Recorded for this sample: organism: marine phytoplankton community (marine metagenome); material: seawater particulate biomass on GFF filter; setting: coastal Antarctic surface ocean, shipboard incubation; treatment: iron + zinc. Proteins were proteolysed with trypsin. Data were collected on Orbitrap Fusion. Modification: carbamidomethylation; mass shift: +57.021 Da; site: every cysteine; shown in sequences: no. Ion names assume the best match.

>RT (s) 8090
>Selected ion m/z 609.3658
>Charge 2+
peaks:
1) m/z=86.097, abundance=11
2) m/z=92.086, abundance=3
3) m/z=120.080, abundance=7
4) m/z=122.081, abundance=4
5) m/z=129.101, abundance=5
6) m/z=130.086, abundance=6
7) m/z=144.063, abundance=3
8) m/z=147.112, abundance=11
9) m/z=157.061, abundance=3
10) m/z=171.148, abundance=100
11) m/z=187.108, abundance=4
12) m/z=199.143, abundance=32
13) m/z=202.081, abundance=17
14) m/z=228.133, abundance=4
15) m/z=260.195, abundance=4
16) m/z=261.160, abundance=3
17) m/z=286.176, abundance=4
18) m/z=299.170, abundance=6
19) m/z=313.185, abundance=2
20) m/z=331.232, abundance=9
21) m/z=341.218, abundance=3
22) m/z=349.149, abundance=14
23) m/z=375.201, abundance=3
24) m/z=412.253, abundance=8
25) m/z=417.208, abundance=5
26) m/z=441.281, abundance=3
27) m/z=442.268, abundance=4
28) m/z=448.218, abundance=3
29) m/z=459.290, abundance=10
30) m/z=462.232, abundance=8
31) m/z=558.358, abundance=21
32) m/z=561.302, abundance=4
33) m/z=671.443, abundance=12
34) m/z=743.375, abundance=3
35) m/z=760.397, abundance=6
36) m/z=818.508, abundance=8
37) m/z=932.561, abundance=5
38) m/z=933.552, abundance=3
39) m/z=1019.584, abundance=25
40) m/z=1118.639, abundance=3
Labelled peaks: 147.112 (y1) | 260.195 (y2) | 331.232 (y3) | 459.290 (y4) | 558.358 (y5) | 671.443 (y6) | 818.508 (y7) | 932.561 (y8) | 1019.584 (y9) | 199.143 (b2) | 286.176 (b3) | 129.101 (y1-H2O) | 130.086 (y1-NH3) | 441.281 (y4-H2O) | 442.268 (y4-NH3) | 171.148 (a2) | 187.108 (internal VS) | 202.081 (internal SN) | 228.133 (internal VQ) | 261.160 (internal FI) | 299.170 (internal VQA) | 313.185 (internal QAI) | 341.218 (internal IVQ) | 349.149 (internal SNF) | 375.201 (internal NFI) | 412.253 (internal IVQA) | 448.218 (internal VSNF) | 462.232 (internal SNFI) | 86.097 (immonium L/I) | 120.080 (immonium F)
Proposed peptides:
#1 VVSNFIVQAIK: confident
Mods: none
Calculated mass: 1216.7180 Da
Precursor mass error: -0.7 ppm
Share of listed intensity explained: 91%
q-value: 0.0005
Observed mass: 1216.717 Da